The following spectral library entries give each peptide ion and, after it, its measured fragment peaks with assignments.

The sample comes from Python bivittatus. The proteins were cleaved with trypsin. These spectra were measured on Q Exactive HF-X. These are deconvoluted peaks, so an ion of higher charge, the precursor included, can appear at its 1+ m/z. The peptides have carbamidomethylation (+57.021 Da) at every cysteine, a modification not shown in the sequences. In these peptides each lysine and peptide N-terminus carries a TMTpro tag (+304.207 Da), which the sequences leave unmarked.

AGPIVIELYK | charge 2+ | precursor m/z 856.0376
(110.072, 22)|(120.081, 30)|(136.076, 17) <imm Y>|(173.150, 20)
(175.119, 29)|(179.170, 21)|(183.149, 26) <PI-CO internal>|(211.145, 24) <PI internal>
(230.170, 212)|(232.177, 30)|(233.180, 93)|(243.134, 18) <IE internal>
(268.166, 19) <GPI internal>|(305.214, 177) <whole tag>|(310.211, 33) <PIV internal>|(323.225, 38)
(348.257, 98) <a1>|(367.234, 31) <GPIV internal>|(376.252, 388) <b1>|(388.288, 48)
(433.273, 225) <b2>|(435.272, 18)|(451.320, 358) <y1>|(480.318, 25)
(530.325, 20) <b3>|(546.357, 17)|(548.374, 20)|(609.362, 26)
(614.383, 246) <y2>|(615.417, 141) <a4>|(643.410, 302) <b4>|(714.484, 68) <a5>
(727.468, 226) <y3>|(742.479, 450) <b5>|(743.354, 21)|(778.873, 21)
(823.826, 36)|(827.568, 17)|(838.500, 47) <y4-H2O>|(956.615, 25) <a7>
(969.594, 233) <y5>|(984.605, 321) <b7>|(1068.663, 106) <y6>|(1097.689, 213) <b8>
(1105.644, 17)|(1176.690, 19)|(1231.633, 24)|(1232.754, 29) <a9>
(1237.836, 31)|(1260.754, 99) <b9>|(1278.800, 80) <y8>|(1325.775, 22)
(1335.822, 166) <y9>|(1406.857, 51)|(1478.892, 23)|(1481.900, 60)
(1532.909, 22)|(1537.940, 20)|(1549.928, 432)|(1554.943, 800)
(1693.057, 40)|(1711.067, 999) <precursor>|(2308.314, 40)|(2312.335, 42)
Assignment confidence: confident, 99%

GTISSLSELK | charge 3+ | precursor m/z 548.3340
(110.072, 24)|(154.050, 18)|(155.118, 17)|(157.061, 33) <SS-H2O internal>
(171.076, 30)|(173.128, 76) <IS-CO internal>|(175.071, 26) <SS internal>|(183.113, 65) <IS-H2O internal>
(189.087, 87) <SE-CO internal>|(197.128, 47) <TI-H2O internal>|(199.071, 63) <SE-H2O internal>|(201.123, 52) <IS internal>
(215.139, 25) <TI internal>|(217.082, 136) <SE internal>|(224.139, 18)|(226.082, 25)
(230.170, 69)|(231.653, 29)|(233.180, 57)|(244.092, 23)
(270.145, 122) <ISS-H2O internal>|(288.155, 21) <ISS internal>|(305.214, 86) <whole tag>|(312.155, 23)
(357.177, 39)|(362.236, 51) <b1>|(388.288, 52)|(435.289, 26) <a2>
(436.253, 33)|(445.273, 69) <b2-H2O>|(450.317, 23)|(451.320, 999) <y1>
(461.304, 17)|(463.283, 438) <b2>|(530.362, 22)|(558.357, 91) <b3-H2O>
(564.404, 598) <y2>|(576.368, 380) <b3>|(627.378, 18)|(635.405, 22) <a4>
(645.389, 337) <b4-H2O>|(663.400, 335) <b4>|(675.436, 47) <y3-H2O>|(693.447, 135) <y3>
(704.426, 30)|(714.410, 157)|(722.437, 62) <a5>|(732.421, 619) <b5-H2O>
(737.346, 20)|(738.350, 37)|(739.348, 74)|(750.432, 463) <b5>
(762.468, 31) <y4-H2O>|(780.479, 236) <y4>|(799.499, 24)|(835.521, 31) <a6>
(845.505, 70) <b6-H2O>|(863.516, 72) <b6>|(896.516, 22)|(914.526, 20)
(932.537, 138) <b7-H2O>|(950.547, 62) <b7>|(1061.579, 33) <b8-H2O>|(1079.591, 41) <b8>
Assignment confidence: confident, 99%